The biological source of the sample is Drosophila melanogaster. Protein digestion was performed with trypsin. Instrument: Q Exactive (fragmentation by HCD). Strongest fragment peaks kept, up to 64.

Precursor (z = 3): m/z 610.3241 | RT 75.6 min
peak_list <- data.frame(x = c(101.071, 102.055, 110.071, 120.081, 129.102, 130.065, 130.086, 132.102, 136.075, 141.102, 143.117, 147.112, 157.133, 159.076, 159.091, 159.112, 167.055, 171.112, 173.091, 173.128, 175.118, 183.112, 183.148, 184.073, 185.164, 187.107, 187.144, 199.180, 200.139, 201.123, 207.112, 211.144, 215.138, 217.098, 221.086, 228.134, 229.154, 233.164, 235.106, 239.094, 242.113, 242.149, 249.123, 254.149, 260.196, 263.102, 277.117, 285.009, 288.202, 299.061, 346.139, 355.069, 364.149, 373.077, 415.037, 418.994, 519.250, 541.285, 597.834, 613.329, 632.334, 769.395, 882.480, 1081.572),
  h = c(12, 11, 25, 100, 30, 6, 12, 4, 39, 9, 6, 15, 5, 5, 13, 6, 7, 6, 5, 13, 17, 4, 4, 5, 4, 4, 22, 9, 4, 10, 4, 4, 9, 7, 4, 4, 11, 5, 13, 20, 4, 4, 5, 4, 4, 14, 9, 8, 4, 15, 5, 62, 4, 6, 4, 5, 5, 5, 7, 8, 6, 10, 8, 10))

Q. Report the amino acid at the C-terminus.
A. R = arginine.

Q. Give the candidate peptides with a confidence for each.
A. FDTASLLAQLHLQTDR
ID confidence: confident, 99%

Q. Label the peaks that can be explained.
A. {"Imm-Q": 101.071, "Imm-H": 110.071, "Imm-F": 120.081, "y1": 175.118, "a2": 235.106, "b2": 263.102, "b3-H2O": 346.139, "b3": 364.149, "y4": 519.250, "y9^2+": 541.285, "y10^2+": 597.834, "y5": 632.334, "y6": 769.395, "y7": 882.480, "y9": 1081.572}